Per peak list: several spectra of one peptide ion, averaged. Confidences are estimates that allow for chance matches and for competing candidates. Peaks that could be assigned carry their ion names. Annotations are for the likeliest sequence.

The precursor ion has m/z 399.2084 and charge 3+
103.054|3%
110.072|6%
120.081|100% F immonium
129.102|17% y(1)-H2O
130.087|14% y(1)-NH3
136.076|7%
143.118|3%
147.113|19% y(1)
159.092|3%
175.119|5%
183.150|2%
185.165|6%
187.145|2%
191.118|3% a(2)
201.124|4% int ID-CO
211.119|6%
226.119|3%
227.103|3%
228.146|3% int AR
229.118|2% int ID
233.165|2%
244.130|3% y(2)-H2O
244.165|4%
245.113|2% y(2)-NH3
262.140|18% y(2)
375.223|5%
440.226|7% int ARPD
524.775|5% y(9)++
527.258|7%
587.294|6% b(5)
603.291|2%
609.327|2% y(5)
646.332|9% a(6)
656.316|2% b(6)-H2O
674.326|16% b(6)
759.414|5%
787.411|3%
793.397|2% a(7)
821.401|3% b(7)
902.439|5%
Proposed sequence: FARPDSFIDK
P(correct): 99%
Mods: none
Molecular formula: C55H82N14O16
Explained intensity: 74%
Backbone bonds with an ion: 6 of 9
From protein: Amidophosphoribosyltransferase (purF, P0AG16)
Protein positions: 260-269
Taxon: Escherichia coli

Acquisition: The sample was sourced from Escherichia coli. Which fragmentation method? HCD.